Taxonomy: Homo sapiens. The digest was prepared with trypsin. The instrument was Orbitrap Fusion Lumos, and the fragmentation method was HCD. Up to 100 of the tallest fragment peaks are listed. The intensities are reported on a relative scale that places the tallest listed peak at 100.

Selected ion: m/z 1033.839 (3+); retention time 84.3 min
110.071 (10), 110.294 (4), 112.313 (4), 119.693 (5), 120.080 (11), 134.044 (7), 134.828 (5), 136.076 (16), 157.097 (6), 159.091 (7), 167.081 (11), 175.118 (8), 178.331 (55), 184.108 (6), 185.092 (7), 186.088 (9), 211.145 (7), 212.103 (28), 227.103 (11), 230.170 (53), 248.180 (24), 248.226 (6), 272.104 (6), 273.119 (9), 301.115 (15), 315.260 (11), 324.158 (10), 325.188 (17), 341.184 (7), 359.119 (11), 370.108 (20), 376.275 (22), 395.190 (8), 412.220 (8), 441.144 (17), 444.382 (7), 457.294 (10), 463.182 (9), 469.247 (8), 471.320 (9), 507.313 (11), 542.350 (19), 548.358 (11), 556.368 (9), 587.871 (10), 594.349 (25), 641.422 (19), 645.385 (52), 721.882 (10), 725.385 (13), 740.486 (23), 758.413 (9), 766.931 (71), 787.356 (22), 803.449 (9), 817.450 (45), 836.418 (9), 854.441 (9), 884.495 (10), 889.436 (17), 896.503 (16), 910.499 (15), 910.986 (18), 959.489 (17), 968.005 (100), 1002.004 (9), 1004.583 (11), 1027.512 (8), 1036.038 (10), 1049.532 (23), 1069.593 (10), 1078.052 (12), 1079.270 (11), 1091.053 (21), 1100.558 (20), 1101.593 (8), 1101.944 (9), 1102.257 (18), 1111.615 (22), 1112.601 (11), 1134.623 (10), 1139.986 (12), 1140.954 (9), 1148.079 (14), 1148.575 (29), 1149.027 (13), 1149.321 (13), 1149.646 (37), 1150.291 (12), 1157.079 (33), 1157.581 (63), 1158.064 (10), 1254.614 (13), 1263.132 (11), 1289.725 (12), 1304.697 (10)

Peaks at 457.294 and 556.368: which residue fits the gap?
The gap is 99.074, which matches valine (V), residue mass 99.068.

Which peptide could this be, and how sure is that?
  (tmt)-LNVFK(tmt)NDQDTWDYTNPNLSGQGD | 99%

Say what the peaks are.
y1 = 134.044, y5 = 463.182, y8 = 787.356, b2 = 457.294, b3 = 556.368, b6^2 = 587.871, b7^2 = 645.385, b9^2 = 766.931, b10^2 = 817.450, b11^2 = 910.499, b12^2 = 968.005, b13^2 = 1049.532, b15^2 = 1157.079, y3-H2O = 301.115, y4-NH3 = 359.119, b9-NH3^2 = 758.413, b12-NH3^2 = 959.489, b14-H2O^2 = 1091.053, b15-H2O^2 = 1148.079, b15-NH3^2 = 1148.575, a1 = 315.260, int SGQ = 273.119, int PNL = 325.188, int PNLS = 412.220, immonium F = 120.080, immonium Y = 136.076, immonium W = 159.091, cleaved tag = 230.170, b15^2 M+1 = 1157.581

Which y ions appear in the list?
y1, y5 and y8.

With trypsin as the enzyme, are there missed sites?
1: after K5.

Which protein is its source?
Heterogeneous nuclear ribonucleoprotein L (HNRNPL, P14866), residues 273 to 295.